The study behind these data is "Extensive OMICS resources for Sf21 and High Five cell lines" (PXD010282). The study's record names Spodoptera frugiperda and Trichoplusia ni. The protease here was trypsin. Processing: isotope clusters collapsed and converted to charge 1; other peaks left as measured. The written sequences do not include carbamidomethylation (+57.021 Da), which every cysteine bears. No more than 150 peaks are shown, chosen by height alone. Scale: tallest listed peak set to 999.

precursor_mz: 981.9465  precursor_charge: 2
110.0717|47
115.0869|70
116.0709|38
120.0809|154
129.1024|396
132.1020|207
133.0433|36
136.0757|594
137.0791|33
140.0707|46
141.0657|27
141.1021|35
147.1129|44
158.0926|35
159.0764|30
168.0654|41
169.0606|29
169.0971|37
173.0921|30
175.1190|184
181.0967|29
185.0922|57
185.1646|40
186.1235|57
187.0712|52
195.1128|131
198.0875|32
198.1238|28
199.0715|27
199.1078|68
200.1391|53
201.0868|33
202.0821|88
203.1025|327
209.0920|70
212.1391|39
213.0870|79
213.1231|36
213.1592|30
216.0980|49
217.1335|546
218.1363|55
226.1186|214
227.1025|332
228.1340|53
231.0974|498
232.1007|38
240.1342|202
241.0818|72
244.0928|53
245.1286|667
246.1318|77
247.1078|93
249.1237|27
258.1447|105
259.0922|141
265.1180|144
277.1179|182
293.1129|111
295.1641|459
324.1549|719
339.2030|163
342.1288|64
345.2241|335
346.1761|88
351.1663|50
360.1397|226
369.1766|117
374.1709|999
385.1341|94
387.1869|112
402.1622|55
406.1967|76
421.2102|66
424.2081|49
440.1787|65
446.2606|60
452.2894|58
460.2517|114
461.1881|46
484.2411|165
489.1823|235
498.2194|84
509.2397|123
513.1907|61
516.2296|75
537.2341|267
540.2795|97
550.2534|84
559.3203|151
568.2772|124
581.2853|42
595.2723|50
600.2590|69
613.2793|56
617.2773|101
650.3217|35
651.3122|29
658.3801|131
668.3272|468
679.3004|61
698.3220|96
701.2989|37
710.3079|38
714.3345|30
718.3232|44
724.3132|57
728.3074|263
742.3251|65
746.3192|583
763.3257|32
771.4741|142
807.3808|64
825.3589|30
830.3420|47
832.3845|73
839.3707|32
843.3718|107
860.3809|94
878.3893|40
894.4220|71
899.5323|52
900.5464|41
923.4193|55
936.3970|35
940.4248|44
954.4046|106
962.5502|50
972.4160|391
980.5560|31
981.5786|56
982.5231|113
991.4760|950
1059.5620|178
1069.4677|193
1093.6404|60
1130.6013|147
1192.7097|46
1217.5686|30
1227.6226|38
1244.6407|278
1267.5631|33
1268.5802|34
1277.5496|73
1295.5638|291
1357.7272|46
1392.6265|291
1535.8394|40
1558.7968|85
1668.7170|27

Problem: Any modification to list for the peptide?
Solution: The answer is no.

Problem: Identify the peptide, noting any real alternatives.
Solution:
1. TEEEKEPEPPEPFEYL 0.99

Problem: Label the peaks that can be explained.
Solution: 132.10 = y1+, 295.16 = y2+, 424.21 = y3+, 668.33 = y5+, 894.42 = y7+, 991.48 = y8+, 1217.57 = y10+, 231.10 = b2+, 360.14 = b3+, 489.18 = b4+, 617.28 = b5+, 746.32 = b6+, 843.37 = b7+, 972.42 = b8+, 1069.47 = b9+, 1295.56 = b11+, 1392.63 = b12+, 1668.72 = b14+, 406.20 = y3-H2O+, 650.32 = y5-H2O+, 213.09 = b2-H2O+, 342.13 = b3-H2O+, 728.31 = b6-H2O+, 825.36 = b7-H2O+, 954.40 = b8-H2O+, 1277.55 = b11-H2O+, 203.10 = a2+, 461.19 = a4+, 718.32 = a6+, 1267.56 = a11+, 324.15 = internal PEP, 369.18 = internal EEK-H2O, 374.17 = internal EPF, 387.19 = internal EEK, 421.21 = internal PEPP, 440.18 = internal FEY, 484.24 = internal EKEP, 516.23 = internal EEEK, 537.23 = internal PFEY, 550.25 = internal PEPPE, 568.28 = internal PPEPF, 763.33 = internal PEPFEY, 120.08 = immonium F, 136.08 = immonium Y, 137.08 = immonium Y iso1, 232.10 = b2+ iso1

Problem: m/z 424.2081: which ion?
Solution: m/z 424.2081 = y3+; the last 3 residues (EYL), charge 1+.